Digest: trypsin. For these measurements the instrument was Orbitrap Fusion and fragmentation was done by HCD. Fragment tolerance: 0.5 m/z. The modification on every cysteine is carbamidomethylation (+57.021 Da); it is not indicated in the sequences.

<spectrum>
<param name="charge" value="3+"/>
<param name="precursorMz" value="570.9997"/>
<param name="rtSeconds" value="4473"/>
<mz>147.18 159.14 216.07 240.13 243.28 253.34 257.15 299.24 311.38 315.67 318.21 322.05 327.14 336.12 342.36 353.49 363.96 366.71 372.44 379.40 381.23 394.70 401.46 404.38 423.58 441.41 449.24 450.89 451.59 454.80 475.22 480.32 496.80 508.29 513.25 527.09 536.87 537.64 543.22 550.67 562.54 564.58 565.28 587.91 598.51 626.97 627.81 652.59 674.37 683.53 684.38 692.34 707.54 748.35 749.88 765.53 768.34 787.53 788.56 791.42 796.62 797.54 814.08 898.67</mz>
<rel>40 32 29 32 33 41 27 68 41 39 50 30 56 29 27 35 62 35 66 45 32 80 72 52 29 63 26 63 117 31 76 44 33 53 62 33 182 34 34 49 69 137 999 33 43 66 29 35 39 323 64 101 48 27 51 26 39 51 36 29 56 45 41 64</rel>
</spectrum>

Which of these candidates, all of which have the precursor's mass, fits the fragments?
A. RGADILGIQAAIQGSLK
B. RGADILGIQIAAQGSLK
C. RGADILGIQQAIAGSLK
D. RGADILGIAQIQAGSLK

Candidate C, RGADILGIQQAIAGSLK. Matches (b and y ions) = 11 for A, 12 for B, 15 for C and 10 for D.

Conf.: 99%
Ions assigned: 565.28 -> precursor-H2O+++ | 683.53 -> b7 | 684.38 -> b7 isotope | 513.25 -> b5 | 796.62 -> b8 | 404.38 -> y4 | 787.53 -> y8 | 147.18 -> y1